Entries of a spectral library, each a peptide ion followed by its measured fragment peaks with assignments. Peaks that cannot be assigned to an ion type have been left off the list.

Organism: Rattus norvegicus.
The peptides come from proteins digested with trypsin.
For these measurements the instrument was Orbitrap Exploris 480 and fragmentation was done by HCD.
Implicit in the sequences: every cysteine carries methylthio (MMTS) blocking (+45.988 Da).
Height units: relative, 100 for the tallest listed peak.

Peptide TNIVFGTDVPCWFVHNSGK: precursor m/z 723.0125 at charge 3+
110.071	14	imm(H)
120.081	30	imm(F)
129.102	12	y1-H2O
147.113	11	y1
159.092	11	imm(W)
185.165	7	int(IV-CO)
187.107	5	y2-NH3
213.160	7	int(IV)
216.098	100	b2
228.134	5	int(NI)
256.094	6	int(GTD-H2O)
274.103	11	int(GTD)
329.182	43	b3
373.171	7	int(GTDV)
405.210	7	y4
421.171	14	int(FGTD)
428.251	10	b4
542.266	15	y5
610.771	22	y10++
641.337	8	y6
660.300	5	y11++
788.410	10	y7
796.850	8	y14++
870.383	10	y15++
1123.478	6	y9
1220.535	92	y10
1319.607	6	y11
1592.702	5	y14
ID confidence: 0.99